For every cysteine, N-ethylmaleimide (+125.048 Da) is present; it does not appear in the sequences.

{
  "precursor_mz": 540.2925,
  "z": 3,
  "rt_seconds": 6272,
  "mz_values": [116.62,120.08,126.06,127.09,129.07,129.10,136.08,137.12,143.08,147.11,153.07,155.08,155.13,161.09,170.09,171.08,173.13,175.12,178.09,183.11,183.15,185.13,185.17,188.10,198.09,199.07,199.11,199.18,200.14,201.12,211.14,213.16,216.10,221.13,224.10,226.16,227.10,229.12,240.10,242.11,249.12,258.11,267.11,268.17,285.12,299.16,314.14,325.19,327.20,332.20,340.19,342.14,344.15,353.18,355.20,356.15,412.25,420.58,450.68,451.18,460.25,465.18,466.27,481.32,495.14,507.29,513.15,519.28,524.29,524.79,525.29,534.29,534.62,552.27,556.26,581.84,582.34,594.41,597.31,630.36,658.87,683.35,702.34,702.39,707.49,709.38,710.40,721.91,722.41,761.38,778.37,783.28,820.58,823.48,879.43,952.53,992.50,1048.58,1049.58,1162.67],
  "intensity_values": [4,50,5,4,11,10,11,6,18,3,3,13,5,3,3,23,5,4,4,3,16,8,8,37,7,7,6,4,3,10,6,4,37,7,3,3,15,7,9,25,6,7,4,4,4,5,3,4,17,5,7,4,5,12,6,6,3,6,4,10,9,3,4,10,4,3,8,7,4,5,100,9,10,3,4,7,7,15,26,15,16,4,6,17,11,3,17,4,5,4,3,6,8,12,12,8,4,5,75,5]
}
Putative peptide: NTSGPLPEIIHQFR[Label:13C(6)15N(4)]
Confidence: confident
Next best: -
Molecular formula: C66[13C]6H113N17[15N]4O21 | Error: +3.3 ppm | Share of listed intensity explained: 61% | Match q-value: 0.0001 | From protein: Dolichyl-diphosphooligosaccharide--protein glycosyltransferase subunit 2 (OstDelta, Q7K110) | Measured neutral mass: 1617.856 Da
Interpreted peaks: Imm-F (120.08) | int. GP-CO (127.09) | int. GP (155.08) | int. PL-CO (183.15) | y1 (185.13) | a2 (188.10) | b2-H2O (198.09) | b2-NH3 (199.07) | int. PE-CO (199.11) | int. PL (211.14) | b2 (216.10) | int. SGP-H2O (224.10) | int. PE (227.10) | int. SGP (242.11) | int. GPL (268.17) | b3-H2O (285.12) | y4²⁺ (299.16) | y2 (332.20) | int. LPE (340.19) | b4-H2O (342.14) | int. SGPL (355.20) | y6²⁺ (412.25) | y3 (460.25) | y8²⁺ (525.29) | parent-H2O³⁺ (534.29) | parent-NH3³⁺ (534.62) | b6-H2O (552.27) | y9²⁺ (581.84) | y9²⁺ isotope (582.34) | y4 (597.31) | y10²⁺ (630.36) | y11²⁺ (658.87) | y12²⁺ (702.39) | y5 (710.40) | b8-H2O (778.37) | y6 (823.48) | y7 (952.53) | y8 (1049.58) | y9 (1162.67)

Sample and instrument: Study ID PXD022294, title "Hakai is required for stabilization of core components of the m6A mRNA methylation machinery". The specimen is from Drosophila melanogaster. Recorded for this sample: strain: S2R+; material: cells; silac mix: Hakai knockdown (heavy) vs lacZ control knockdown (light), forward. The protease here was trypsin. Measured on Q Exactive Plus (HCD).